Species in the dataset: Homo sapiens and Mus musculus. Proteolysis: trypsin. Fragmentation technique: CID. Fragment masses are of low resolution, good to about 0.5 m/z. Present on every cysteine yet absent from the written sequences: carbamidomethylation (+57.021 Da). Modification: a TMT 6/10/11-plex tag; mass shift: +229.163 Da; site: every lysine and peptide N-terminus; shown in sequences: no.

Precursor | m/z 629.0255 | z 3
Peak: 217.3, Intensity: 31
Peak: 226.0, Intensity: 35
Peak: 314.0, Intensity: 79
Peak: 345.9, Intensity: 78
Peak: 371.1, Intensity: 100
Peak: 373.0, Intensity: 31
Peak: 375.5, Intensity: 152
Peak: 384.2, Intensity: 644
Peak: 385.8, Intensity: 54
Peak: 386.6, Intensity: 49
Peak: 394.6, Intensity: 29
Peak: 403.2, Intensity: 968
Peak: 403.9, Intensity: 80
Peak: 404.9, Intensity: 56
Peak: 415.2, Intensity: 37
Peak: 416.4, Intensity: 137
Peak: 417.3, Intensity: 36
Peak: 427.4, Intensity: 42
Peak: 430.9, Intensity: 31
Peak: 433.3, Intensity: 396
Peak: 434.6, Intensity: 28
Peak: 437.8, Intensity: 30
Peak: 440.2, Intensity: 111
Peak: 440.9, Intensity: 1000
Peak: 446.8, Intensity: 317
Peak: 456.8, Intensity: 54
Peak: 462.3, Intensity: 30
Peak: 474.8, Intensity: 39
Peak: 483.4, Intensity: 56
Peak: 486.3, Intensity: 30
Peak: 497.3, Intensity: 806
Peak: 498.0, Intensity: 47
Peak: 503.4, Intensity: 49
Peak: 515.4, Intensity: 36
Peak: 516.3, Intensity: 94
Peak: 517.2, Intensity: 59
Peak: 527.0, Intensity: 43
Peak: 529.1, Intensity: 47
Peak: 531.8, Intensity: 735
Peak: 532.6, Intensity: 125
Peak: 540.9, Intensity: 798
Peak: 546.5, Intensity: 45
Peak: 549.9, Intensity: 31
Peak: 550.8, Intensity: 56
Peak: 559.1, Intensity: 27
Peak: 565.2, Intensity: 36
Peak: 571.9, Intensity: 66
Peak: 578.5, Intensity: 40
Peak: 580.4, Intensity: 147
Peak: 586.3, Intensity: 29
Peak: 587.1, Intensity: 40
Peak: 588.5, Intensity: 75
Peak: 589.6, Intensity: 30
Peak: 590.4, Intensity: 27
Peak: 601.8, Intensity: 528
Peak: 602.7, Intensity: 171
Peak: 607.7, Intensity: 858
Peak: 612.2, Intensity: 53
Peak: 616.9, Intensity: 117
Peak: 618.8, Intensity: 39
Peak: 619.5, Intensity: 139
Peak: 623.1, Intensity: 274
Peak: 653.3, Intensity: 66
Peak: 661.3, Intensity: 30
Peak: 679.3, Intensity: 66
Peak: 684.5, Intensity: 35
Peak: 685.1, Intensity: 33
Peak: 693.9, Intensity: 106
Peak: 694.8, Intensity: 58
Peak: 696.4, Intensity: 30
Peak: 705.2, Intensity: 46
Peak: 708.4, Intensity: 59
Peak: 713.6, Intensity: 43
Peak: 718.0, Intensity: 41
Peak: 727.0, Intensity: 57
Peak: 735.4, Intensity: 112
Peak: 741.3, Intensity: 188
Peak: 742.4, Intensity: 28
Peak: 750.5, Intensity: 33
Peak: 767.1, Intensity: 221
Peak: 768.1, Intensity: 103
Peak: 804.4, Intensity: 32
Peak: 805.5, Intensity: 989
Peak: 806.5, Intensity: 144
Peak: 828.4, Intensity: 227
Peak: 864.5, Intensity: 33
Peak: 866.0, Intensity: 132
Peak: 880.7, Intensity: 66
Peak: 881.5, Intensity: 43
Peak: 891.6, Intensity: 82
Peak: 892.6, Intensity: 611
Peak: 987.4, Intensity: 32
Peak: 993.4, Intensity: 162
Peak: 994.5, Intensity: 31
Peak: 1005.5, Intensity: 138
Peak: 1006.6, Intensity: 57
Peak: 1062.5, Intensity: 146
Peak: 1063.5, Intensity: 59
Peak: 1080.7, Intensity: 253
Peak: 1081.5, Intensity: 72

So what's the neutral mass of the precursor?
1884.055 Da, i.e. (m/z − 1.00728) × 3.

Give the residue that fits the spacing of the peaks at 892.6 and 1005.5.
The peaks are 112.9 apart, matching leucine or isoleucine (L/I) with residue mass 113.1.

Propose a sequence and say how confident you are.
ADLTHLLSPQM(+15.99)GK (confident, 99%)

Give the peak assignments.
384.2 [b5²⁺], 403.2 [y5²⁺], 416.4 [b2 or y2-NH3], 433.3 [y2], 440.9 [b6²⁺], 446.8 [y6²⁺], 497.3 [b7²⁺], 531.8 [b8-H2O²⁺], 540.9 [b8²⁺], 580.4 [y3], 619.5 [y9-H2O²⁺], 623.1 [precursor-H2O³⁺], 708.4 [y4], 735.4 [y11²⁺], 805.5 [y5], 806.5 [y5+i], 892.6 [y6], 993.4 [b7], 994.5 [b7+i], 1005.5 [y7], 1006.6 [y7+i], 1080.7 [b8], 1081.5 [b8+i]

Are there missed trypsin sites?
None.

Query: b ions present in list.
b5, b6, b7 and b8.